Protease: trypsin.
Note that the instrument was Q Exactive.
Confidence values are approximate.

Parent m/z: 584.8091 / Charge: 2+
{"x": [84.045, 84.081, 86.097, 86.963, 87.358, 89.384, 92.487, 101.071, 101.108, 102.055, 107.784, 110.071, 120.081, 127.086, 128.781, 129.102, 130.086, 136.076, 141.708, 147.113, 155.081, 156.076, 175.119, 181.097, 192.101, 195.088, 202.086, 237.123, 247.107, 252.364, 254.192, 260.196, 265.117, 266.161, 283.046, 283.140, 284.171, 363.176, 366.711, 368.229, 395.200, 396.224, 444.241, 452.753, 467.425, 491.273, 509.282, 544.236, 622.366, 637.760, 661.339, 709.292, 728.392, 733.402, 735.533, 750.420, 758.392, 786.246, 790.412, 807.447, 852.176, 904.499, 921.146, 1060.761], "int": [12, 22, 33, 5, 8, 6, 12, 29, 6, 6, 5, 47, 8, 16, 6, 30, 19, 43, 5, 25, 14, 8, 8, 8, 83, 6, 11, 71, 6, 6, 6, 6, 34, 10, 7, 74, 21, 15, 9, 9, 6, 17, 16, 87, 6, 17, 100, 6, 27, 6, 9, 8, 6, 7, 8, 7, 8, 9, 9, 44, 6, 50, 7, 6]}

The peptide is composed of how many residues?
10 residues.

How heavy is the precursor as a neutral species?
1167.604 Da, the result of (m/z minus 1.00728) times 2.

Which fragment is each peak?
y1 +K 147.11 | y2 +H 284.17 | y4 +PQ 509.28 | y5 +L 622.37 | y6 +Q 750.42 | y7 +G 807.45 | y8 +P 904.50 | y8 2+ 452.75 | b2 +YT 265.12 | y1-H2O 129.10 | y1-NH3 130.09 | y2-H2O 266.16 | y3-NH3 395.20 | y4-H2O 491.27 | y6-NH3 733.40 | y7-NH3 790.41 | y8-NH3 2+ 444.24 | b2-H2O 247.11 | a2 237.12 | int. PG-CO 127.09 | int. PG 155.08 | int. PGQ 283.14 | int. PQH 363.18 | int. PGQL 396.22 | imm(Q-NH3) 84.05 | imm(K-NH3) 84.08 | imm(L/I) 86.10 | imm(Q) 101.07 | imm(K) 101.11 | imm(H) 110.07 | imm(Y) 136.08

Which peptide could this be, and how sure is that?
YTPGQLPQHK [99%]

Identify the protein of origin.
Alpha-L-fucosidase (FUCA1, A0A671U477), residues 267 to 276.

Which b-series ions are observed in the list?
b2.